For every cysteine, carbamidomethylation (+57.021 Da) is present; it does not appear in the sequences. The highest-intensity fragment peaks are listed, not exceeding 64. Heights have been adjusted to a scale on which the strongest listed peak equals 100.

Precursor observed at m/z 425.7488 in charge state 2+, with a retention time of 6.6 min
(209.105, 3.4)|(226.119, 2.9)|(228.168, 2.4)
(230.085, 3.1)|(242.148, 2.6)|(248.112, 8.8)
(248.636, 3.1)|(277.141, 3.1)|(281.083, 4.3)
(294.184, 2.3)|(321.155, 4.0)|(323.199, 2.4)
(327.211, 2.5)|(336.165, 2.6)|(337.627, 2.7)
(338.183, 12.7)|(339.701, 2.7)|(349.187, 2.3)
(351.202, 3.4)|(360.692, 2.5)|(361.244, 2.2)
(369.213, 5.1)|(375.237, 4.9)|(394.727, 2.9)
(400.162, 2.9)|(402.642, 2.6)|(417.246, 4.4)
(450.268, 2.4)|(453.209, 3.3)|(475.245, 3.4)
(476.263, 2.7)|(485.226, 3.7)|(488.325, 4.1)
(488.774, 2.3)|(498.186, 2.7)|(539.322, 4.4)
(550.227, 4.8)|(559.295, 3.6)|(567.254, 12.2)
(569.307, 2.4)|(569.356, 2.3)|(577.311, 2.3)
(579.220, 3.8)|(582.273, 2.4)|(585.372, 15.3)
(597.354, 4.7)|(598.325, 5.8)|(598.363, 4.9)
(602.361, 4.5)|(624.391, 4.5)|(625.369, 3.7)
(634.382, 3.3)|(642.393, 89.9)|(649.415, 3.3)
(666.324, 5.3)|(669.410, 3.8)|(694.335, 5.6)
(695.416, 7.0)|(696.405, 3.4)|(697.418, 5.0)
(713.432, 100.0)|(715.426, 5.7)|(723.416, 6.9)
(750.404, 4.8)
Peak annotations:
- b2, 209.105
- AGP internal, 226.119
- b3-H2O, 248.112
- GPIT internal, 369.213
- y3, 375.237
- b5, 476.263
- y4, 488.325
- b6-H2O, 559.295
- b6, 577.311
- y5, 585.372
- y6-H2O, 624.391
- y6-NH3, 625.369
- y6, 642.393
- y7-H2O, 695.416
- y7-NH3, 696.405
- y7, 713.432
Rank 1: HAGPITVR (99%)
Modified residues: none | Matched intensity: 58% | Bond coverage: 6 of 7 | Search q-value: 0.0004

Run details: Sample: Adineta vaga. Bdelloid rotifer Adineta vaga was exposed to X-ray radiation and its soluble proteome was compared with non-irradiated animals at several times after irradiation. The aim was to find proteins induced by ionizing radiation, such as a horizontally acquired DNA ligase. The sample: material: whole animal soluble protein extract. The peptides come from proteins digested with trypsin. Recorded on timsTOF Pro.